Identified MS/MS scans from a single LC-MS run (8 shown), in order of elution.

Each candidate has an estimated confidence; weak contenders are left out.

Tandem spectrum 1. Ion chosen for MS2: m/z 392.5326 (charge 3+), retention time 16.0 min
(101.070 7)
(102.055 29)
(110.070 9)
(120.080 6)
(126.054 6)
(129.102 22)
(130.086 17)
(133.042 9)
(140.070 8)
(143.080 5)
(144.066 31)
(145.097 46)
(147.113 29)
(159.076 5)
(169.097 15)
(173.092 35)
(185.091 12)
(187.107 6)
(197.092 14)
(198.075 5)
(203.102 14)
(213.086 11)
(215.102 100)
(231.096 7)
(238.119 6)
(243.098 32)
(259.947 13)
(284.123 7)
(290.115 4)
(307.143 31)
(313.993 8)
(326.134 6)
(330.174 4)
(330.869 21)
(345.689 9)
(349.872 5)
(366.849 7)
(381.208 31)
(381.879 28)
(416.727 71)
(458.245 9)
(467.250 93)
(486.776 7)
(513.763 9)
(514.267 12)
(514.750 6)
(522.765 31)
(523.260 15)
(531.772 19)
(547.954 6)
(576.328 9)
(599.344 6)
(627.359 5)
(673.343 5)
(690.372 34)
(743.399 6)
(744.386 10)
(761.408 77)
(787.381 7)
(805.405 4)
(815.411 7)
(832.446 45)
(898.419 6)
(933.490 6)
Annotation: y1 147.11 | y2 307.14 | y4 576.33 | y5 690.37 | y5++ 345.69 | y6 761.41 | y6++ 381.21 | y7 832.45 | y7++ 416.73 | y8 933.49 | y8++ 467.25 | y9++ 531.77 | b2 243.10 | y1-H2O 129.10 | y1-NH3 130.09 | y2-NH3 290.12 | y5-NH3 673.34 | y6-NH3 744.39 | y7-NH3 815.41 | y8-H2O++ 458.25 | y9-H2O++ 522.77 | y9-NH3++ 523.26 | b3-H2O 326.13 | a2 215.10 | AA internal 143.08 | TA-CO internal 145.10 | TA internal 173.09 | ET-CO internal 203.10 | ET-H2O internal 213.09 | ET internal 231.10 | immonium E 102.06 | immonium C(cam) 133.04
Rank 1: (ac)-AETAANRIC(cam)K 99%
Monoisotopic mass: 1174.5765 Da | Order not shown by the fragments: R7-I8

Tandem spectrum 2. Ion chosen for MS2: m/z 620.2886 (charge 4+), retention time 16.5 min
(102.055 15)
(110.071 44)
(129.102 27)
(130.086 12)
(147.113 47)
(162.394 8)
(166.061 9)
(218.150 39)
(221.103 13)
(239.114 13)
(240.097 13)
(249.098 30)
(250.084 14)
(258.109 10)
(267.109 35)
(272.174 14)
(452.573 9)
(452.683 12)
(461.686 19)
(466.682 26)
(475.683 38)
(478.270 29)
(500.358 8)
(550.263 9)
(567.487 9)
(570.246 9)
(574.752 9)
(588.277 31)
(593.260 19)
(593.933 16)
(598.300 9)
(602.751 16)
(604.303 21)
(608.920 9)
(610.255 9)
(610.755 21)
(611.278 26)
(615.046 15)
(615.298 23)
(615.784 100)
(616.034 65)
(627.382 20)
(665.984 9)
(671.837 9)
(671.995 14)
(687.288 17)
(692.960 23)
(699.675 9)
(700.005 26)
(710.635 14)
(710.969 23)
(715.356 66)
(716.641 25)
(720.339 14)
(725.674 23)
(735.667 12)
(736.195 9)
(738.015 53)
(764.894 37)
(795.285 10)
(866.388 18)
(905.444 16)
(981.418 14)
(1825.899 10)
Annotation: y1 147.11 | y2 218.15 | y6 627.38 | y9++ 478.27 | y13++ 671.84 | y14++ 715.36 | y15++ 764.89 | y18++ 905.44 | y21+++ 699.68 | y22+++ 738.02 | b2 267.11 | b9++ 475.68 | b20+++ 692.96 | b21+++ 716.64 | y1-H2O 129.10 | y1-NH3 130.09 | b2-H2O 249.10 | b8-H2O 795.29 | b9-H2O++ 466.68 | a1 102.06 | a2 239.11 | prec-H2O++++ 615.78 | prec-NH3++++ 616.03 | AEG-H2O internal 240.10 | AEG internal 258.11 | immonium H 110.07
Rank 1: EHDSAEGSHVSGQSN(deam)GRDPQALAK 90%; or EHDSAEGSHVSGQ(deam)SNGRDPQALAK 5%
The fragments leave the site open.
Monoisotopic mass: 2477.1167 Da | From protein: Protein argonaute-3 (AGO3, Q9H9G7) | Order not shown by the fragments: E1-H2, S4-E6, G7-H9, G12-N15, G16-D18, P19-Q20

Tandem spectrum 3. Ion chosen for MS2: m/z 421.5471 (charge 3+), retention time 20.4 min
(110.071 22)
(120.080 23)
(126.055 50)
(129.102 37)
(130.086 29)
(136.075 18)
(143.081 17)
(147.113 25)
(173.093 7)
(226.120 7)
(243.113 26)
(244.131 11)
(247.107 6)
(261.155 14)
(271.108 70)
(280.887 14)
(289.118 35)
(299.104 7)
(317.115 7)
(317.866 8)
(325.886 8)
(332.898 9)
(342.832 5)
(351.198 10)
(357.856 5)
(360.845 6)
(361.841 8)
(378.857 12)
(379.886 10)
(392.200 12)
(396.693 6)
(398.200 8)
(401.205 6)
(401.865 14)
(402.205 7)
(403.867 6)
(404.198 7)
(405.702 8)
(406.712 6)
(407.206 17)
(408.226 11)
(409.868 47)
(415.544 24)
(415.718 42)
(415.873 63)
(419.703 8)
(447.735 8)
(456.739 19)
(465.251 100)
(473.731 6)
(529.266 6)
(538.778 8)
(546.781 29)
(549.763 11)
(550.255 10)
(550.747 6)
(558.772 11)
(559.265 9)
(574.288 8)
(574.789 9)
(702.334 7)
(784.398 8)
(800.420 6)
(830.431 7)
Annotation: y1 147.11 | y2 261.16 | y3 408.23 | y5++ 351.20 | y6 830.43 | y6++ 415.72 | y7++ 465.25 | y8++ 546.78 | b8++ 558.77 | y1-H2O 129.10 | y1-NH3 130.09 | y2-NH3 244.13 | y6-H2O++ 406.71 | y6-NH3++ 407.21 | y7-NH3++ 456.74 | b2-NH3 317.12 | b6-NH3++ 419.70 | b8-H2O++ 549.76 | b8-NH3++ 550.26 | a1 143.08 | prec-H2O+++ 415.54 | prec-NH3+++ 415.87 | immonium H 110.07 | immonium F 120.08 | immonium Y 136.08
Rank 1: (ac)-QYVERHFNK 99%
Monoisotopic mass: 1261.6204 Da | From protein: Ubiquitin carboxyl-terminal hydrolase 5 (USP5, P45974) | Order not shown by the fragments: R5-H6

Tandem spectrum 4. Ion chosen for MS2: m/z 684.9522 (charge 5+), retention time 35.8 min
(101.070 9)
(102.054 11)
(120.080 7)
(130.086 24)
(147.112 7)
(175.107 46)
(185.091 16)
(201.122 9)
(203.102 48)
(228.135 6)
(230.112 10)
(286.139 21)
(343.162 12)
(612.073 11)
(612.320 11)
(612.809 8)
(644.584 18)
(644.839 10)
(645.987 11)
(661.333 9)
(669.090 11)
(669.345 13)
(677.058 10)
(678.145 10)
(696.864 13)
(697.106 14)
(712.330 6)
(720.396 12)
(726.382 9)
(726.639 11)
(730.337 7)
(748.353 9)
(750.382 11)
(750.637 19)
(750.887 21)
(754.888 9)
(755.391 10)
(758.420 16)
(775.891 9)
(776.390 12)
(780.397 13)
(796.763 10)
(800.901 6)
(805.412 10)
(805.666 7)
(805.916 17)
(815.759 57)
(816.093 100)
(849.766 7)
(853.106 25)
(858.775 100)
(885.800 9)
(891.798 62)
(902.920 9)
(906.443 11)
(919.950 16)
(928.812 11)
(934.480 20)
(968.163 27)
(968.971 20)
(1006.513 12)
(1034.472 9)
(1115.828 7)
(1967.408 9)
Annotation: y1 147.11 | y16+++ 677.06 | y18+++ 758.42 | y19+++ 796.76 | y20+++ 815.76 | y21+++ 858.78 | y22+++ 891.80 | y23+++ 934.48 | y24+++ 968.16 | b2 203.10 | b7 748.35 | y1-NH3 130.09 | b2-H2O 185.09 | b3-H2O 286.14 | b7-H2O 730.34 | a2 175.11 | QV internal 228.14 | TQ internal 230.11 | immonium Q 101.07 | immonium E 102.05 | immonium F 120.08 | y20+++ M+1 816.09
Rank 1: TTTTNTQVEGDDEAAFLERLARREERRQK 90%
Monoisotopic mass: 3419.7142 Da | From protein: Caldesmon (CALD1, Q05682) | Order not shown by the fragments: T3-N5, D12-E13, A14-Q28

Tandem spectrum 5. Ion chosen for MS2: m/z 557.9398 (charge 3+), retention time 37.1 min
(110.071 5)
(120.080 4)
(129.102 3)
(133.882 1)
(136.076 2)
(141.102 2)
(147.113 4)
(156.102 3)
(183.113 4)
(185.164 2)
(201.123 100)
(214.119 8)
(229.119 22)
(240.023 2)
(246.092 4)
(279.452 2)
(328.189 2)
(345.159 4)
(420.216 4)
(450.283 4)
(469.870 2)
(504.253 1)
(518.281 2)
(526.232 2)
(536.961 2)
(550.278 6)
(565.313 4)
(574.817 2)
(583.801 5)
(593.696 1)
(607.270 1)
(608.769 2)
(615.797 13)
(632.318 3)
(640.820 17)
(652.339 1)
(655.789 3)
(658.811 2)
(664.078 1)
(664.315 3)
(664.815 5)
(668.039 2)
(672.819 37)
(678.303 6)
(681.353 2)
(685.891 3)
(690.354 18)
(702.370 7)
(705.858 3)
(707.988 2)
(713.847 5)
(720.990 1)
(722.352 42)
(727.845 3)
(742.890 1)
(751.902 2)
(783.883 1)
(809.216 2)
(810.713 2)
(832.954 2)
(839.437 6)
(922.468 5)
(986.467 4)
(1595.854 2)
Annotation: y1 147.11 | y3 450.28 | y4 565.31 | y5 702.37 | y6 839.44 | y6++ 420.22 | y7 986.47 | y8++ 550.28 | y9++ 615.80 | y10++ 672.82 | y11++ 722.35 | b2 229.12 | b3 328.19 | y1-H2O 129.10 | y7-CH4SO 922.47 | y8-CH4SO++ 518.28 | y9-CH4SO++ 583.80 | y10-CH4SO++ 640.82 | y10-NH3++ 664.32 | y11-CH4SO++ 690.35 | y11-NH3++ 713.85 | a2 201.12 | VN internal 214.12 | NM internal 246.09 | VNM internal 345.16 | immonium H 110.07 | immonium F 120.08
Rank 1: DIVNMLM(ox)HHDRFK 99%
Monoisotopic mass: 1670.8021 Da | Order not shown by the fragments: D1-I2, R11-F12

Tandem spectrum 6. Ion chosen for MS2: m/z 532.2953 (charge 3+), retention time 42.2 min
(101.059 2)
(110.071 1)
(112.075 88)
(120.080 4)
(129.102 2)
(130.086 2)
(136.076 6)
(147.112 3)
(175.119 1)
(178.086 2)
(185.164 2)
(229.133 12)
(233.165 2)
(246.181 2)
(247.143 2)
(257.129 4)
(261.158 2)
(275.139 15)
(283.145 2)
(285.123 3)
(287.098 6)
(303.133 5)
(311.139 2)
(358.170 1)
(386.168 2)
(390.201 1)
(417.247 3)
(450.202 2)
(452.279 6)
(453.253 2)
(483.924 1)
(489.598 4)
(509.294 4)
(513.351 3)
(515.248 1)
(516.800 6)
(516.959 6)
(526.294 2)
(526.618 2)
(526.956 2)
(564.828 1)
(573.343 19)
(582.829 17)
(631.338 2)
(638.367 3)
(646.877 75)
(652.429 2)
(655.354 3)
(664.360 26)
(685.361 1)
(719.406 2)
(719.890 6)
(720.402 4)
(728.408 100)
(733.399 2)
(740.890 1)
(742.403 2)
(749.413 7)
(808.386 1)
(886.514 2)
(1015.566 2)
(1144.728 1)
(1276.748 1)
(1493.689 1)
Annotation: y1 147.11 | y4 513.35 | y7++ 452.28 | y8++ 516.80 | y9++ 573.34 | y10++ 646.88 | y11++ 728.41 | b2 303.13 | b3 450.20 | y1-H2O 129.10 | y1-NH3 130.09 | y5-NH3 652.43 | y8-NH3 1015.57 | y9-NH3++ 564.83 | y10-NH3++ 638.37 | y11-H2O++ 719.41 | y11-NH3++ 719.89 | b2-H2O 285.12 | a1 112.08 | a2 275.14 | prec-H2O+++ 526.29 | prec-NH3+++ 526.62 | FL-CO internal 233.17 | FL internal 261.16 | YF-CO internal 283.15 | YF internal 311.14 | FLE internal 390.20 | immonium F 120.08 | immonium Y 136.08 | prec-NH3+++ M+1 526.96
Rank 1: (ac)-PYFLEAYRPIRK 99%
Monoisotopic mass: 1593.8667 Da | From protein: Transitional endoplasmic reticulum ATPase (VCP, P55072) | Order not shown by the fragments: A6-R8, P9-R11

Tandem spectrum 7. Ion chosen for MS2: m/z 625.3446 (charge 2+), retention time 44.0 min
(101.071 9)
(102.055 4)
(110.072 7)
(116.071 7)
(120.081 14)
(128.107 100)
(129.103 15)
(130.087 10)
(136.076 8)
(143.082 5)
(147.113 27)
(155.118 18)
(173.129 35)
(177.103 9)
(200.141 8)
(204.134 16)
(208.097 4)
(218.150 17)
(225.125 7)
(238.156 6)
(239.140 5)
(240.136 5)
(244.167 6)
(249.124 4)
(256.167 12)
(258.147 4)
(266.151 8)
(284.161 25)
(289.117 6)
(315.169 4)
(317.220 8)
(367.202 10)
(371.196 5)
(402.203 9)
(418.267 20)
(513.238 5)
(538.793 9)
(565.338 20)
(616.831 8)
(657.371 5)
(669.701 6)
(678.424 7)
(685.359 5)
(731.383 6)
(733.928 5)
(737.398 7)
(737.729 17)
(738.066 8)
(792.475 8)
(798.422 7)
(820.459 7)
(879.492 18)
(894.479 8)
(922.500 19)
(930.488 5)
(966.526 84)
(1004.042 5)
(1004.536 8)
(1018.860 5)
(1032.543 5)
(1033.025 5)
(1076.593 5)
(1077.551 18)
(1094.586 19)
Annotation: y1 147.11 | y2 218.15 | y3 317.22 | y4 418.27 | y5 565.34 | y6 678.42 | y7 792.48 | y8 879.49 | y9 966.53 | y10 1094.59 | b2 284.16 | b3 371.20 | b6 685.36 | b9 1032.54 | y1-H2O 129.10 | y1-NH3 130.09 | y2-H2O 200.14 | y10-H2O 1076.59 | y10-NH3 1077.55 | y10-H2O++ 538.79 | b2-H2O 266.15 | a1 128.11 | a2 256.17 | prec-NH3++ 616.83 | FT internal 249.12 | SSN internal 289.12 | SNI internal 315.17 | SSNI internal 402.20 | immonium Q 101.07 | immonium F 120.08
Rank 1: (ac)-LQSSNIFTVAK 99%
Monoisotopic mass: 1248.6714 Da | From protein: AP-1 complex subunit beta-1 (AP1B1, Q10567) | Order not shown by the fragments: none

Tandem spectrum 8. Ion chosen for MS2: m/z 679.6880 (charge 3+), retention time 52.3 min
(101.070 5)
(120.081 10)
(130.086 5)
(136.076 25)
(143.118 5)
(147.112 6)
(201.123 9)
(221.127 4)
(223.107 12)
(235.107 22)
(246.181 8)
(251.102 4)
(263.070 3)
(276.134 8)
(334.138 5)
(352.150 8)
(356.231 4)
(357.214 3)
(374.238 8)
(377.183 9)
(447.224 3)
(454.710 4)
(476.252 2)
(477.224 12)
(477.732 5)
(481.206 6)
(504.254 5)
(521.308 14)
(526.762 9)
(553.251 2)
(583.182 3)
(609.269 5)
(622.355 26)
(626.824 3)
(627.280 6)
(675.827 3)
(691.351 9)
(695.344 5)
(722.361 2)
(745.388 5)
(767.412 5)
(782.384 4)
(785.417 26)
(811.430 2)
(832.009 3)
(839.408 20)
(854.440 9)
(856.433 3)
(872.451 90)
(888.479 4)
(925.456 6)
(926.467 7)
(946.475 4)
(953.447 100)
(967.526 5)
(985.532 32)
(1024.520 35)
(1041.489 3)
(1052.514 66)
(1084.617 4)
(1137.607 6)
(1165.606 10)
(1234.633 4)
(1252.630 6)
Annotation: y1 147.11 | y2 246.18 | y3 374.24 | y4 521.31 | y5 622.36 | y6 785.42 | y7 872.45 | y8 985.53 | b5 695.34 | b6 782.38 | b7 839.41 | b8 953.45 | b8++ 477.22 | b9 1052.51 | b9++ 526.76 | b10 1165.61 | b11 1252.63 | b11++ 626.82 | y1-NH3 130.09 | y3-H2O 356.23 | y3-NH3 357.21 | y6-H2O 767.41 | y7-H2O 854.44 | y8-H2O 967.53 | b11-H2O 1234.63 | a2 235.11 | a8 925.46 | a9 1024.52 | a10 1137.61 | LS internal 201.12 | SY-CO internal 223.11 | SY internal 251.10 | FQ internal 276.13 | SYT-H2O internal 334.14 | SYT internal 352.15 | TFQ internal 377.18 | TFQV internal 476.25 | immonium Q 101.07 | immonium F 120.08 | immonium Y 136.08 | a8 M+1 926.47
Rank 1: DFYRLSGNVLSYTFQVK 99%
Monoisotopic mass: 2036.0367 Da | From protein: Complement component C7 (C7, P10643) | Order not shown by the fragments: D1-L5

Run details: The sample under study is from Homo sapiens. The digesting enzyme was trypsin. Fragmentation used: HCD.